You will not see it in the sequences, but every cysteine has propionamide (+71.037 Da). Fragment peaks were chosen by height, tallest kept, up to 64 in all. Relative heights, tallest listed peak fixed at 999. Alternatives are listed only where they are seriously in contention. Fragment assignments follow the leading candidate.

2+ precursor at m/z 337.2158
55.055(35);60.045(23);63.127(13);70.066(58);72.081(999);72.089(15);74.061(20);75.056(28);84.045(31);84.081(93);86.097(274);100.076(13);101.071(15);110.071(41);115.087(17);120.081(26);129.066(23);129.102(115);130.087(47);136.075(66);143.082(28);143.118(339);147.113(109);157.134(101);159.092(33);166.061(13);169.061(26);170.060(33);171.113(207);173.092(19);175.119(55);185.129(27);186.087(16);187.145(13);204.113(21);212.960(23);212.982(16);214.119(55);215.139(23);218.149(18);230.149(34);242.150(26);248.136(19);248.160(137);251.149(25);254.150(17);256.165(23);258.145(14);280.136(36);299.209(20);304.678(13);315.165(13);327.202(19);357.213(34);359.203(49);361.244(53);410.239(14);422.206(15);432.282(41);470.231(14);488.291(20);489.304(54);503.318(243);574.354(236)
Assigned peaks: [(147.113, "y1"), (248.160, "y2"), (361.244, "y3"), (432.282, "y4"), (503.318, "y5"), (574.354, "y6"), (171.113, "b2"), (242.150, "b3"), (129.102, "y1-18"), (130.087, "y1-17"), (230.149, "y2-18"), (143.118, "a2"), (115.087, "internal-AA-28"), (143.082, "internal-AA"), (157.134, "internal-AL-28"), (185.129, "internal-AL"), (187.145, "internal-LT-28"), (214.119, "internal-AAA"), (215.139, "internal-LT"), (256.165, "internal-AAL"), (327.202, "internal-AAAL"), (357.213, "internal-AALT"), (72.081, "Imm-V"), (74.061, "Imm-T"), (84.081, "Imm-K-17"), (86.097, "Imm-L/I")]
Suggested sequence: VAAALTK
Reliability: 80%
Could also be: VAAAITK, 20%
Leucine and isoleucine cannot be told apart here.
Precursor neutral mass: 672.417 Da

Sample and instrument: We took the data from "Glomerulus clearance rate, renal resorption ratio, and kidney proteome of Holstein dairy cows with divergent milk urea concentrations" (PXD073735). organism=Bos taurus. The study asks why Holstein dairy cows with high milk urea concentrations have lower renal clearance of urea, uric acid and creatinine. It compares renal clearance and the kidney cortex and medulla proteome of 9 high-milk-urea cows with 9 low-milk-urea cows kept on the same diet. Recorded for this sample: strain: German Holstein; material: kidney cortex and medulla; medium: total mixed ration, 15% crude protein. The protein sample was treated with trypsin for digestion. Run on Q Exactive HF.